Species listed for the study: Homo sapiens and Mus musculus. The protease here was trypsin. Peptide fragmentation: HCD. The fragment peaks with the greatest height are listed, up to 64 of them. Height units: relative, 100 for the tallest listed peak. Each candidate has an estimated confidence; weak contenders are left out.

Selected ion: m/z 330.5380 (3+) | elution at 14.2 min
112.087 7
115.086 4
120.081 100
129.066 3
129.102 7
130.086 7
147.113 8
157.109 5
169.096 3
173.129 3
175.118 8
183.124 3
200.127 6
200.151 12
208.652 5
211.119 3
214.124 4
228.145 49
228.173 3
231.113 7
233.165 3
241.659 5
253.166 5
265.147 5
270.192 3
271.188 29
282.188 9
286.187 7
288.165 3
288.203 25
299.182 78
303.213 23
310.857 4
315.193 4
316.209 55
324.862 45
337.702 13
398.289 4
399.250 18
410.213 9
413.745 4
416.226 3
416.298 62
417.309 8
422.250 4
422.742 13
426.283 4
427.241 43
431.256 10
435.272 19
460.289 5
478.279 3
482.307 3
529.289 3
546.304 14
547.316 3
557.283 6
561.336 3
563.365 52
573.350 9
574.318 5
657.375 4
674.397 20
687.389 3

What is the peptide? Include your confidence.
RAAQFLRK
Confidence: very high

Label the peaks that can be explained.
imm(R-17): 112.087
imm(F): 120.081
y1-18: 129.102
y1-17: 130.086
y1: 147.113
a2: 200.151
y3^2: 208.652
b2-17: 211.119
b4^2: 214.124
b2: 228.145
internal LR: 270.192
a3: 271.188
y4^2: 282.188
y2-17: 286.187
b3: 299.182
y2: 303.213
precursor-17^3: 324.862
y5-17^2: 337.702
y3-18: 398.289
b4-17: 410.213
y3: 416.298
b7^2: 422.250
b4: 427.241
b5-17: 557.283
y4: 563.365
y5-17: 674.397
b6: 687.389

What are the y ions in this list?
y1, y2, y3 and y4.

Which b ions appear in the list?
b2, b3, b4, b6 and b7.